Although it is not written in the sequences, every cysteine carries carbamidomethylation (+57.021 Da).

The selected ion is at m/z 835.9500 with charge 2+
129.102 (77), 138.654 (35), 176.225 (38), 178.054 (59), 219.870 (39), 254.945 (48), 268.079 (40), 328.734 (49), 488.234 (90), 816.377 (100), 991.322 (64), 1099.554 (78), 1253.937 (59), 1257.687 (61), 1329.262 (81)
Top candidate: KTTAAVALVDVNPEDK
P(correct): 60%
Other contenders: other, probability 40%
Measured neutral mass: 1669.885 Da
Annotated peaks:
* 816.38 = y7
* 488.23 = y4
* 1099.55 = y10
* 129.10 = y1-H2O

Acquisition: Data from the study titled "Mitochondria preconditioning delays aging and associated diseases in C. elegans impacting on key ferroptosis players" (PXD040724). The biological source of the sample is Caenorhabditis elegans. Conditions of this sample: material: whole worms; extract: tryptic digest of worm lysate. Protease: trypsin. Spectrometer: Q Exactive.